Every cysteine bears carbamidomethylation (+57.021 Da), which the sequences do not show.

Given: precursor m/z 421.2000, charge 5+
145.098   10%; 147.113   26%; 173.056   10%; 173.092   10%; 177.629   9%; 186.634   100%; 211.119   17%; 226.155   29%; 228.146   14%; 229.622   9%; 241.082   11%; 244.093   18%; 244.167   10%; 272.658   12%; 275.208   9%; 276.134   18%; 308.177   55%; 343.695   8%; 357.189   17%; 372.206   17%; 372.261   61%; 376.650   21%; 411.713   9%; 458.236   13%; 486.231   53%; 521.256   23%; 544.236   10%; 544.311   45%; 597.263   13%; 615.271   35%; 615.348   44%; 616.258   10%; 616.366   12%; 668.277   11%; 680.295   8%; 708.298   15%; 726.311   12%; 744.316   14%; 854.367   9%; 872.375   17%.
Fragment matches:
147.113,y1
173.056,int. GD
186.634,y3++
211.119,b2-NH3
226.155,int. PK
228.146,b2
244.093,int. EGG
272.658,y5++
275.208,y2
308.177,y6++
343.695,y7++
357.189,b3
372.206,y8++
372.261,y3
458.236,y10++
486.231,b4
544.236,int. REEE
544.311,y5
597.263,b5-H2O
615.271,b5
615.348,y6
726.311,b6-H2O
744.316,b6
854.367,b7-H2O
872.375,b7
Potential peptides:
- AREEEEQKEGGDGAAGDPKK picked at isotope +1 80%
- AREEEEQ(+0.98)KEGGDGAAGDPKK 5%
A deamidated peptide is hard to tell from a heavier isotope of the unmodified one.
From protein: 28 kDa heat- and acid-stable phosphoprotein (PDAP1, Q13442)
Position in protein: 34-53
Species: Homo sapiens
Observed mass: 2100.964 Da (M+1 peak)

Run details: This sample is of Homo sapiens origin. The sample: material: glioblastoma cell line cells. Fragmentation was carried out by HCD.